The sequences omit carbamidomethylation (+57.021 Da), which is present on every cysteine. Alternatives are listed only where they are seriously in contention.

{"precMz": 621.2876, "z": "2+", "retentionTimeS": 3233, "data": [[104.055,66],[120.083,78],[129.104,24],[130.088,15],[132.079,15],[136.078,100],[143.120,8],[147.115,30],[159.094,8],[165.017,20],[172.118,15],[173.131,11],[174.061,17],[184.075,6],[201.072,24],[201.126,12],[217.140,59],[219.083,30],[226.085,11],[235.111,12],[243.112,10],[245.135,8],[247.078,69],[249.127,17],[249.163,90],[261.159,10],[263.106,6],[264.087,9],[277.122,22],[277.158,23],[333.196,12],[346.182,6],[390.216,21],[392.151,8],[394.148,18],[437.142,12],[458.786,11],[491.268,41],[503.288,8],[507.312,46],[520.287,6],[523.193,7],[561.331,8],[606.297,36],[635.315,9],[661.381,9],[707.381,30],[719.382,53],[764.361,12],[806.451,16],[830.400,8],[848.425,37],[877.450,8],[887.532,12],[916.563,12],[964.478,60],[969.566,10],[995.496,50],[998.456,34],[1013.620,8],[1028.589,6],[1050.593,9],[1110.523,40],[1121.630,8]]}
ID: MDFEIDTGWK
Est. probability: 0.99
Alternatives: n/a
Modifications: none
Calculated mass: 1240.5434 Da
Explained intensity: 47%
Bonds covered: 9 of 9
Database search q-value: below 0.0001
Fragment annotation: 104.055 imm. M | 120.083 imm. F | 129.104 y1-H2O | 130.088 y1-NH3 | 147.115 y1 | 159.094 imm. W | 219.083 a2 | 235.111 int DF-CO | 247.078 b2 | 249.127 int FE-CO | 263.106 int DF | 277.122 int FE | 333.196 y2 | 390.216 y3 | 392.151 int DFE | 394.148 b3 | 491.268 y4 | 523.193 b4 | 606.297 y5 | 719.382 y6 | 848.425 y7 | 995.496 y8 | 1110.523 y9

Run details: Sample details: material: bacterial cells; medium: meat simulation medium; time: exponential growth phase. Proteolysis: trypsin. Acquisition: HCD on Q Exactive HF-X.